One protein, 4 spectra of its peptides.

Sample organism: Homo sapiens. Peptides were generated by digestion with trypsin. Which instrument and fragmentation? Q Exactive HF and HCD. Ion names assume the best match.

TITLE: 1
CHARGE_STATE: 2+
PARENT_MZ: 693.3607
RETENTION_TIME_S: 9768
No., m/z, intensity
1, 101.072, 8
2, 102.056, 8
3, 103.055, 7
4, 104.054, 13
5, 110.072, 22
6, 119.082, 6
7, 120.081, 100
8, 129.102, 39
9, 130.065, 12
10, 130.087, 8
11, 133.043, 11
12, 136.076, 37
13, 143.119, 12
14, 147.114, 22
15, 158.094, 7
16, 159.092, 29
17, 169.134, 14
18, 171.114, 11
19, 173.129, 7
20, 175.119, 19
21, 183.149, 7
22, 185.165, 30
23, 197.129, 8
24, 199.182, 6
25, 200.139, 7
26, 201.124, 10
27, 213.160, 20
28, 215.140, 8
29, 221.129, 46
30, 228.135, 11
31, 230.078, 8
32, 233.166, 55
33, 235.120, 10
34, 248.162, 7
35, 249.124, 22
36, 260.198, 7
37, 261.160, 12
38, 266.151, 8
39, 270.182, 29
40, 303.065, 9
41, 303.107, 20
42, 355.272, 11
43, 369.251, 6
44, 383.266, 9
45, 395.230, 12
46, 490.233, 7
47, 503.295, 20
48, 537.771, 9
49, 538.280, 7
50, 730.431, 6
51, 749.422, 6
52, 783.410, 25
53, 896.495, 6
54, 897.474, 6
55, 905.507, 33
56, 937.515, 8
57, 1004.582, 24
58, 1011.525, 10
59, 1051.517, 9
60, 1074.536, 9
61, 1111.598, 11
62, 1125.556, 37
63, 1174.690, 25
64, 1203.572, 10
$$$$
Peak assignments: imm F 120.081 | y1-H2O 129.102 | y1-NH3 130.087 | y1 147.114 | imm W 159.092 | a2 233.166 | y2 248.162 | b2 261.160 | y3 395.230 | b4 490.233 | y6 783.410 | y7 896.495 | y8 1011.525 | y9 1125.556
Potential peptides: {"FINDITTWFTK": 0.99}

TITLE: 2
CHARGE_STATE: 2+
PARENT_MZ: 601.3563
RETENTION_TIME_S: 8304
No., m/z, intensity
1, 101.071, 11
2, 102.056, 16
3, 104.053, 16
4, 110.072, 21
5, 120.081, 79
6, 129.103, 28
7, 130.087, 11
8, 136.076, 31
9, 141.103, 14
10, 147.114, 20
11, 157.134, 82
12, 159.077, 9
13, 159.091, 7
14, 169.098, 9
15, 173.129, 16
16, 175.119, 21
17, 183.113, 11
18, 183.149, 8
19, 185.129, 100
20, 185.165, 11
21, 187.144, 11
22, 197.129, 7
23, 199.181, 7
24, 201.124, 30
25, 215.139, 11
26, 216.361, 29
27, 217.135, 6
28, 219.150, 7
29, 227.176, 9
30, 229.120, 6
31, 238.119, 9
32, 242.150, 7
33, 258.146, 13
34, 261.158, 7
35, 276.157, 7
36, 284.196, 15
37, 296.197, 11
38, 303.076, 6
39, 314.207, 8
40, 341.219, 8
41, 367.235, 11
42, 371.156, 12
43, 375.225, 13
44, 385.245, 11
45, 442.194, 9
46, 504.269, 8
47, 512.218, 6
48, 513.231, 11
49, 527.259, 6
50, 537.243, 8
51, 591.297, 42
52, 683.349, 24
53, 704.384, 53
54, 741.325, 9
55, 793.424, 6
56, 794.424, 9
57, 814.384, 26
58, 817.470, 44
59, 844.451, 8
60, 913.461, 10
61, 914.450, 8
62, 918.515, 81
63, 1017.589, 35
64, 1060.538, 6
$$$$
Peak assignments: imm E 102.056 | y1-H2O 129.103 | y1-NH3 130.087 | y1 147.114 | a2 157.134 | int(VT-CO) 173.129 | int(VT-H2O) 183.113 | b2 185.129 | int(TL-CO) 187.144 | int(TL-H2O) 197.129 | int(LL-CO) 199.181 | int(VT) 201.124 | int(TL) 215.139 | int(LL) 227.176 | int(EV) 229.120 | y2-H2O 258.146 | y2 276.157 | b3 284.196 | int(LVT-H2O) 296.197 | int(LVT) 314.207 | b4-H2O 367.235 | y3 375.225 | b4 385.245 | y4 504.269 | y5 591.297 | y6 704.384 | y7 817.470 | y8 918.515 | y9 1017.589
Potential peptides: {"ALVTLLSEVEK": 0.99}

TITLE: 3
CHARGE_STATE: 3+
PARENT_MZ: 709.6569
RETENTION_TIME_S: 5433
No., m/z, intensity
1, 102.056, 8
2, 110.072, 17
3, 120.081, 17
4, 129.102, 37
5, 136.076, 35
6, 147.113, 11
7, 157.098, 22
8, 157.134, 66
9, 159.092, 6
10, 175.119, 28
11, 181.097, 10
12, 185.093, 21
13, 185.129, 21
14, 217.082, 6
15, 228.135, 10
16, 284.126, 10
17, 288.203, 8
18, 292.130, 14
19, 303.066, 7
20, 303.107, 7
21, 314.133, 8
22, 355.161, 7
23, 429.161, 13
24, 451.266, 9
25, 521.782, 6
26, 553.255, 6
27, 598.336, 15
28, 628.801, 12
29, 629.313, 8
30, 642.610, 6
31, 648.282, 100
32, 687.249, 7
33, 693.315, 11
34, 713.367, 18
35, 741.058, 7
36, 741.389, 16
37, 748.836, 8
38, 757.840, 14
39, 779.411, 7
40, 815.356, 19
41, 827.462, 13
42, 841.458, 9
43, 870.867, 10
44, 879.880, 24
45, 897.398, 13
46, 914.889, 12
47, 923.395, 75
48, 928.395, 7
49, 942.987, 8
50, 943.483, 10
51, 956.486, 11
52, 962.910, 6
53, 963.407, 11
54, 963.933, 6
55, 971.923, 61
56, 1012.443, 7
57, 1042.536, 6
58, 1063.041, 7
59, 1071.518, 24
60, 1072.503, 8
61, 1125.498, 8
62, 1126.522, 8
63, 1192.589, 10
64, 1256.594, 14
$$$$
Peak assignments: imm E 102.056 | imm F 120.081 | imm Y 136.076 | int(PS-CO) 157.098 | a2 157.134 | y1 175.119 | int(PS) 185.093 | b2 185.129 | int(SE) 217.082 | y2 288.203 | int(PSE) 314.133 | int(PSED) 429.161 | y3 451.266 | y4 598.336 | y10++ 628.801 | y16+++ 648.282 | int(PSEDEE) 687.249 | y11++ 693.315 | y5 713.367 | y12-H2O++ 748.836 | y12++ 757.840 | y13++ 815.356 | y6 841.458 | y14-H2O++ 870.867 | y14++ 879.880 | y15-NH3++ 914.889 | y15++ 923.395 | b9 928.395 | y7 956.486 | y16-H2O++ 962.910 | y16-NH3++ 963.407 | y16++ 971.923 | y8 1071.518 | y10 1256.594
Potential peptides: {"ALPSEDEEGQDDKDFYLR": 0.99}

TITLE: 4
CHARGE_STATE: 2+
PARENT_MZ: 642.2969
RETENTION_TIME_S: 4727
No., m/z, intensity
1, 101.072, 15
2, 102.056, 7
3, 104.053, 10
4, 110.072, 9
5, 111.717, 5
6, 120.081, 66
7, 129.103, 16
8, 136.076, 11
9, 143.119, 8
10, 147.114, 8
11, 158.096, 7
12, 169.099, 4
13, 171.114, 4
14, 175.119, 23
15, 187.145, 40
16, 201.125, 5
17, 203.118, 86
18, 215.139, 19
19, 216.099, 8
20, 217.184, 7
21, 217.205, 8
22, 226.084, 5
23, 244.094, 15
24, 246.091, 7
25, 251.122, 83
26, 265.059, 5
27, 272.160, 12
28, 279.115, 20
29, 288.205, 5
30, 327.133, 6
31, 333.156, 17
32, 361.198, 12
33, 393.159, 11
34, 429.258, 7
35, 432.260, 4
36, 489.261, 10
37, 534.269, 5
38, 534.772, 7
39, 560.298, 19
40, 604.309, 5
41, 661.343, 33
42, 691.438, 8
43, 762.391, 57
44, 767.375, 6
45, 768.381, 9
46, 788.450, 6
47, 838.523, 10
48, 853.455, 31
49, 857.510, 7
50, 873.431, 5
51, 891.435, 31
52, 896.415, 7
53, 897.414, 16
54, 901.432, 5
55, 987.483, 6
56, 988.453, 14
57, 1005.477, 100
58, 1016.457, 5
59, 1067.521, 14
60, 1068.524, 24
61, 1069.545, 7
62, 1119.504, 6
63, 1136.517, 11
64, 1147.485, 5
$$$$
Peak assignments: imm Q 101.072 | imm E 102.056 | imm M 104.053 | imm F 120.081 | y1 175.119 | int(NE-CO) 216.099 | int(NE-H2O) 226.084 | int(NE) 244.094 | int(MN) 246.091 | a2 251.122 | b2 279.115 | y2 361.198 | b3 393.159 | y3 489.261 | y4 560.298 | y5 661.343 | y6 762.391 | y7-H2O 873.431 | y7 891.435 | y8-NH3 988.453 | y8 1005.477 | y9 1136.517
Potential peptides: {"FMNETTAQWR": 0.99}

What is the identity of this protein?
Nesprin-1 (SYNE1, Q8NF91).